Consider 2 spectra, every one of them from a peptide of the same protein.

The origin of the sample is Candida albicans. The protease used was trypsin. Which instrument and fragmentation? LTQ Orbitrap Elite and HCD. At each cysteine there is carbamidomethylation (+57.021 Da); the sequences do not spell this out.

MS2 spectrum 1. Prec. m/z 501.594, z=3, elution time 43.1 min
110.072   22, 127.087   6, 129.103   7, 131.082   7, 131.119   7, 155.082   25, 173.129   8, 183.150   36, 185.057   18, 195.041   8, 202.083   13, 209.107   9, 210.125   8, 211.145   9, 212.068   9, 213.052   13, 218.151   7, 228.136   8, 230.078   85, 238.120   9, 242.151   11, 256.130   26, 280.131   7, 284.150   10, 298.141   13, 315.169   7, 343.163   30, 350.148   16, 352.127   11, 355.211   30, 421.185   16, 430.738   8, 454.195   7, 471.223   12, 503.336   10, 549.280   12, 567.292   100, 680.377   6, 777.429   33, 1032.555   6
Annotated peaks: {"218.151": "y2", "355.211": "y3", "567.292": "y5", "284.150": "y5++", "680.377": "y6", "777.429": "y7", "1032.555": "y10", "230.078": "b2", "343.163": "b3", "471.223": "b4", "129.103": "y1-H2O", "549.280": "y5-H2O", "430.738": "y8-H2O++", "212.068": "b2-H2O", "213.052": "b2-NH3", "454.195": "b4-NH3", "202.083": "a2", "315.169": "a3", "127.087": "internal-PG-CO", "155.082": "internal-PG", "183.150": "internal-PI-CO", "211.145": "internal-PI", "228.136": "internal-NL", "238.120": "internal-PGT-H2O", "242.151": "internal-LQ", "256.130": "internal-PGT", "350.148": "internal-PDH", "421.185": "internal-PDHA", "110.072": "imm. H"}
Best hit: DNLQPGTPIPDHAK 0.99

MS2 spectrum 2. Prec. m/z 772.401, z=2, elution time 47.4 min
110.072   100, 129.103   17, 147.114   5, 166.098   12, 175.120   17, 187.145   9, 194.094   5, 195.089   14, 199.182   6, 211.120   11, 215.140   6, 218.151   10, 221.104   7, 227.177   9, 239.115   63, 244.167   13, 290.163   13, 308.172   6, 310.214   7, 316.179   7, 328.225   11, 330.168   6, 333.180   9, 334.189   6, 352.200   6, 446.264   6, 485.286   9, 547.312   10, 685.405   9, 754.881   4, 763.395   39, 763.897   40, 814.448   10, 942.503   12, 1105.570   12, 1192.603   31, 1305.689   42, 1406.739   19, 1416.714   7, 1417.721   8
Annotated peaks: {"175.120": "y1", "485.286": "y5", "685.405": "y7", "814.448": "y8", "942.503": "y9", "1105.570": "y10", "1192.603": "y11", "1305.689": "y12", "1406.739": "y13", "239.115": "b2", "352.200": "b3", "221.104": "b2-H2O", "334.189": "b3-H2O", "211.120": "a2", "763.395": "parent-H2O++", "187.145": "internal-TL-CO", "215.140": "internal-TL", "330.168": "internal-ETV", "110.072": "imm. H", "763.897": "parent-H2O++ iso1"}
Best hit: HTLSYQETVGGPVR 0.99

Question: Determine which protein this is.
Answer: Succinate dehydrogenase [ubiquinone] flavoprotein subunit, mitochondrial (SDH12, Q5A1E8).

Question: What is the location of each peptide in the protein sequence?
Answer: DNLQPGTPIPDHAK (467-480), HTLSYQETVGGPVR (602-615).

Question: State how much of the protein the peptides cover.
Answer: 28 of 641 amino acid residues (4%).